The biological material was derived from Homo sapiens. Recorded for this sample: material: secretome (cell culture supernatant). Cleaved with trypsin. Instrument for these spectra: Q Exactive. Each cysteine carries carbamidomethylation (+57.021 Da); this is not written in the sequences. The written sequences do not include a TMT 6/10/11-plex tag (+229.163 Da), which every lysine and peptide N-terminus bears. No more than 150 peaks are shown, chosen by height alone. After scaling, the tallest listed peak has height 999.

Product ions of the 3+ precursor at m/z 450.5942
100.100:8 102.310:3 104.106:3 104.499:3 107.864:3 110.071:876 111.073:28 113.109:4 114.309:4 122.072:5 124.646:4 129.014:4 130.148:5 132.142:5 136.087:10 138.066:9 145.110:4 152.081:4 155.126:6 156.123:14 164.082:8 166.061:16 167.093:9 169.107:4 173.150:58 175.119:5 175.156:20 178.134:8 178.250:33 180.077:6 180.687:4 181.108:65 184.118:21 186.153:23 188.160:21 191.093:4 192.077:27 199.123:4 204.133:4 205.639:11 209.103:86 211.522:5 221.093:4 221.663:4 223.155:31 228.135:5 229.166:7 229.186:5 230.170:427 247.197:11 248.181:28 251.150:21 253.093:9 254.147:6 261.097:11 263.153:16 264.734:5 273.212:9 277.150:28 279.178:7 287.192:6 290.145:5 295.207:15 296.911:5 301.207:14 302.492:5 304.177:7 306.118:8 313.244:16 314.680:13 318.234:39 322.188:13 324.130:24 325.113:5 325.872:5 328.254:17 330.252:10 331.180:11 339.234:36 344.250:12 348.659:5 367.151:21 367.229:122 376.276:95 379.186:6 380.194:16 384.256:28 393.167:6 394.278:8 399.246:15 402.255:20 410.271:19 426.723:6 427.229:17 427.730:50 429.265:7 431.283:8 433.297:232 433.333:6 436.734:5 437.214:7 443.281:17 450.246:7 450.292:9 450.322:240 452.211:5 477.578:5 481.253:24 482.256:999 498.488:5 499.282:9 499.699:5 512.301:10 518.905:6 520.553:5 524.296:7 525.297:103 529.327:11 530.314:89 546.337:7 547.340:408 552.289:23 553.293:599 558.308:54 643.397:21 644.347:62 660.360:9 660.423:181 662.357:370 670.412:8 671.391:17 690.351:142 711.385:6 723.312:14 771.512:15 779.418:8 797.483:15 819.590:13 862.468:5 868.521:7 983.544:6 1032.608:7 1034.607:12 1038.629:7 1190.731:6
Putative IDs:
1. HDAHLNGK (0.99)
Mods: only the fixed ones
Theoretical neutral mass: 1348.7617 Da
Precursor mass error: -0.7 ppm
From protein: Apolipoprotein B-100 (APOB, P04114)
Organism: Homo sapiens
Observed mass: 1348.761 Da
Residues the ladder does not order: none
Peak annotations:
* 376.276 = y1
* 433.297 = y2
* 547.340 = y3
* 660.423 = y4
* 797.483 = y5
* 399.246 = y5^2+
* 868.521 = y6
* 983.544 = y7
* 367.229 = b1
* 184.118 = b1^2+
* 482.256 = b2
* 553.293 = b3
* 277.150 = b3^2+
* 690.351 = b4
* 529.327 = y3-H2O
* 530.314 = y3-NH3
* 643.397 = y4-NH3
* 339.234 = a1
* 525.297 = a3
* 662.357 = a4
* 181.108 = int AH-CO
* 209.103 = int AH
* 223.155 = int HL-CO
* 228.135 = int LN
* 251.150 = int HL
* 322.188 = int AHL
* 324.130 = int DAH
* 437.214 = int DAHL
* 110.071 = imm(H)
* 230.170 = tag ion
* 130.148 = tag reporter